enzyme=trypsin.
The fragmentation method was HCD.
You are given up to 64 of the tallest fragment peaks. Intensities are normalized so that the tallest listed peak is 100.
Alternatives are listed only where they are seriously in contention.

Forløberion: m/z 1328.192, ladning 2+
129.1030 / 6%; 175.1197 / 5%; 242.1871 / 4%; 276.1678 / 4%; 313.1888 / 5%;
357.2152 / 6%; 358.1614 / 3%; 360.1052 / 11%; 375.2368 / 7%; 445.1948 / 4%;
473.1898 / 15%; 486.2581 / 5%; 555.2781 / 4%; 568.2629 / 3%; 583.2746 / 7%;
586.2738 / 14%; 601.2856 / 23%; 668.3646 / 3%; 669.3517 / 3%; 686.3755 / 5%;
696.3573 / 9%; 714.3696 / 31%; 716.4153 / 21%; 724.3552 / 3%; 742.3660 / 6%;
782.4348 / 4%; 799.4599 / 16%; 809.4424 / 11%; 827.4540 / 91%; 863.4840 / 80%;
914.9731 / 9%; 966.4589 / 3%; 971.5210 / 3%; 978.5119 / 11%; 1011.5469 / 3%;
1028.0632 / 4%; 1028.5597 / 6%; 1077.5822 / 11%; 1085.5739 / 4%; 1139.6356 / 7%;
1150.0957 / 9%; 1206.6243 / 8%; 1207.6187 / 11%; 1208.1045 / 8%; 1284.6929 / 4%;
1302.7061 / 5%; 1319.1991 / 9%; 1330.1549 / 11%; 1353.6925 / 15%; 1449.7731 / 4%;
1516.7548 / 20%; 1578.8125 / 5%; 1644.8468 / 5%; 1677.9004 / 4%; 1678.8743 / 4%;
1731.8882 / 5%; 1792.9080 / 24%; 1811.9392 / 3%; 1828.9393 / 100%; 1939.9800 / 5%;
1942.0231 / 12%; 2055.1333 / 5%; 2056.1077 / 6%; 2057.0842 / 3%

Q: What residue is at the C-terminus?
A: The residue is arginine (R).

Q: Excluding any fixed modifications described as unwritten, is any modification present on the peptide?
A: No, nothing to report.

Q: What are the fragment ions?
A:
| m/z | ion |
|---|---|
| 175.1197 | y1 |
| 276.1678 | y2 |
| 375.2368 | y3 |
| 716.4153 | y6 |
| 863.4840 | y7 |
| 978.5119 | y8 |
| 1077.5822 | y9 |
| 1206.6243 | y10 |
| 1353.6925 | y11 |
| 1516.7548 | y12 |
| 1644.8468 | y13 |
| 1731.8882 | y14 |
| 1828.9393 | y15 |
| 914.9731 | y15(2+) |
| 1942.0231 | y16 |
| 971.5210 | y16(2+) |
| 1028.0632 | y17(2+) |
| 1085.5739 | y18(2+) |
| 1150.0957 | y19(2+) |
| 242.1871 | b2 |
| 357.2152 | b3 |
| 486.2581 | b4 |
| 601.2856 | b5 |
| 714.3696 | b6 |
| 827.4540 | b7 |
| 1011.5469 | b9 |
| 1139.6356 | b10 |
| 1302.7061 | b11 |
| 1449.7731 | b12 |
| 1578.8125 | b13 |
| 1792.9080 | b15 |
| 1939.9800 | b16 |
| 583.2746 | b5-H2O |
| 696.3573 | b6-H2O |
| 809.4424 | b7-H2O |
| 1284.6929 | b11-H2O |
| 686.3755 | a6 |
| 799.4599 | a7 |
| 1319.1991 | precursor-H2O(2+) |
| 313.1888 | int(PSK) |
| 358.1614 | int(EDL) |
| 360.1052 | int(DED) |
| 473.1898 | int(DEDL) |
| 1028.5597 | y17(2+) iso1 |
| 1207.6187 | y10 iso1 |

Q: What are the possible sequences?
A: LKDEDLLPSKYFEVDFPMIVTR 99%